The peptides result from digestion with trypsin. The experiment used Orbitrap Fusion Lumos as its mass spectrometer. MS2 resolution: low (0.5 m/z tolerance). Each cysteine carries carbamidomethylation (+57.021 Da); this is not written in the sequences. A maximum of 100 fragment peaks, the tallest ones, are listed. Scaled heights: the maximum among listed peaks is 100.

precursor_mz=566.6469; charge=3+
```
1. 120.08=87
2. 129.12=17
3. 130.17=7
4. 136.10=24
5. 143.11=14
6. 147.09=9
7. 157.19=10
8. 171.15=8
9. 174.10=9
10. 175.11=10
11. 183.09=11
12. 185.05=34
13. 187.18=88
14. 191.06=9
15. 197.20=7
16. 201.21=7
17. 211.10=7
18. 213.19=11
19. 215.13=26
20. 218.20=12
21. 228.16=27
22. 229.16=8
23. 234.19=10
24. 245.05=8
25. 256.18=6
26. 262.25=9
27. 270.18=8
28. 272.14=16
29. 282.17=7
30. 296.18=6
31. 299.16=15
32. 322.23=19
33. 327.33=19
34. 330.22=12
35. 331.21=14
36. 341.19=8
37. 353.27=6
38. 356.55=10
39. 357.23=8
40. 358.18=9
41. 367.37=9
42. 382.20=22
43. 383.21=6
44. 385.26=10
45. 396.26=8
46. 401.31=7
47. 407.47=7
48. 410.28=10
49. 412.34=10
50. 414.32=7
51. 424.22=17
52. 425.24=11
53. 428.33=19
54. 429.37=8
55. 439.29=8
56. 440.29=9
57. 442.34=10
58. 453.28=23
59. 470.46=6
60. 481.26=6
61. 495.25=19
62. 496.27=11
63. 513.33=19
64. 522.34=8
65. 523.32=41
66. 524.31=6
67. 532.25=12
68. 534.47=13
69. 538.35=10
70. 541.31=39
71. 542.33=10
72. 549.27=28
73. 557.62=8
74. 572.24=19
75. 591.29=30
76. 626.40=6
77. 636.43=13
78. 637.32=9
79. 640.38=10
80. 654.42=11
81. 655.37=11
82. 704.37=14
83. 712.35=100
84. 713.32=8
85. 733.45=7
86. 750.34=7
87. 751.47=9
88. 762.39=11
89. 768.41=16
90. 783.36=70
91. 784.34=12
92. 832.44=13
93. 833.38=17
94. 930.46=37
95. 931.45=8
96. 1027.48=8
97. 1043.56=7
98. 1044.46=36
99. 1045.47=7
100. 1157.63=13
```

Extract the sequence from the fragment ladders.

Precursor m/z = 566.6469, charge = 3+, neutral mass = 1696.919 Da.

y ladder as read from the C-terminus, with water plus a proton (19.018) as the base:
y1 147.09: +128.07 = K/Q
y2 218.20: +71.11 = A
y3 331.21: +113.01 = L/I
y ion 549.27: +218.06 = perhaps A + F, or A + M(+15.99), or M + S (order unknown)
y ion 712.35: +163.08 = Y
y ion 783.36: +71.01 = A
y ion 930.46: +147.10 = F
y ion 1044.46: +114.00 = N
y ion 1157.63: +113.17 = L/I
Going from the last y ion to the whole peptide (MH+): 540.30 = a stretch that the mass alone does not identify

For the b series, read from the N-terminus and start from a proton (1.007):
b2 215.13: +214.12 = perhaps D + V, or L/I + T (order unknown)
b3 272.14: +57.01 = G
b4 385.26: +113.12 = L/I
b5 442.34: +57.08 = G
b6 541.31: +98.97 = V
b7 654.42: +113.11 = L/I
b8 768.41: +113.99 = N

So far the sequence reads <214.12>GLGVLNFAY<218.06>LA(K/Q), with masses in place of the unread parts. L stands for leucine or isoleucine, which have the same mass.

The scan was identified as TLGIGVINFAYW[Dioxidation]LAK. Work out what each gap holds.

214.12 = TL (calculated 214.132)
218.06 = W[Dioxidation] (calculated 218.069)
The whole peptide comes to 1696.919 Da, against 1696.919 measured.

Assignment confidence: 90%
Labelled peaks: 147.09 = y1; 218.20 = y2; 331.21 = y3; 549.27 = y4; 712.35 = y5; 783.36 = y6; 930.46 = y7; 1044.46 = y8; 1157.63 = y9; 215.13 = b2; 272.14 = b3; 385.26 = b4; 442.34 = b5; 541.31 = b6; 654.42 = b7; 768.41 = b8; 129.12 = y1-H2O; 532.25 = y4-NH3; 1027.48 = y8-NH3; 424.22 = b5-H2O; 636.43 = b7-H2O; 750.34 = b8-H2O; 187.18 = a2; 414.32 = a5; 513.33 = a6; 120.08 = Imm-F; 136.10 = Imm-Y; 542.33 = b6 iso1; 713.32 = y5 iso1; 784.34 = y6 iso1; 931.45 = y7 iso1; 1045.47 = y8 iso1